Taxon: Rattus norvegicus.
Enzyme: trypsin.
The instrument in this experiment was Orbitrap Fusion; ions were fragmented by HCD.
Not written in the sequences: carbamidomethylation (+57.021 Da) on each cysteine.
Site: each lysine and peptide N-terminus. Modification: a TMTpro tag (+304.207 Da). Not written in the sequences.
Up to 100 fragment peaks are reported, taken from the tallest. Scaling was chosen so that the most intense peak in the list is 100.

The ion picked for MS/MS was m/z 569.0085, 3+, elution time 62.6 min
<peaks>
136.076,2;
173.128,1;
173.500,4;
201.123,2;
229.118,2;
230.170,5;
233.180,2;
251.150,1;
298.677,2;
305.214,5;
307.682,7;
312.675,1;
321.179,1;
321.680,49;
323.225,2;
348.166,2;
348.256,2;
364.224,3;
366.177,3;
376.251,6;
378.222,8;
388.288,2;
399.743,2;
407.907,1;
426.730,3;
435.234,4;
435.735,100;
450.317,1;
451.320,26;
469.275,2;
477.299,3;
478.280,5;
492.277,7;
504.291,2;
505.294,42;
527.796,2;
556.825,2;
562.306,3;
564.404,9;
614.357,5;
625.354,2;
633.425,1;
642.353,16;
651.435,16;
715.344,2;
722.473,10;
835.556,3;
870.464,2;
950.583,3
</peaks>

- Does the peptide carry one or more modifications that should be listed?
  No, none.

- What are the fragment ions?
  451.320 y_1 | 564.404 y_2 | 651.435 y_3 | 722.473 y_4 | 835.556 y_5 | 950.583 y_6 | 376.251 b_1 | 505.294 b_2 | 642.353 b_3 | 321.680 b_3 2+ | 378.222 b_4 2+ | 870.464 b_5 | 435.735 b_5 2+ | 492.277 b_6 2+ | 527.796 b_7 2+ | 633.425 y_3-H2O | 312.675 b_3-H2O 2+ | 426.730 b_5-H2O 2+ | 562.306 b_8-H2O 2+ | 348.256 a_1 | 477.299 a_2 | 614.357 a_3 | 173.128 int SL-CO | 201.123 int SL | 229.118 int LD | 251.150 int HL | 366.177 int HLD | 305.214 intact tag

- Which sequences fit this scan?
  AEHLDLASLK
Match probability: 0.99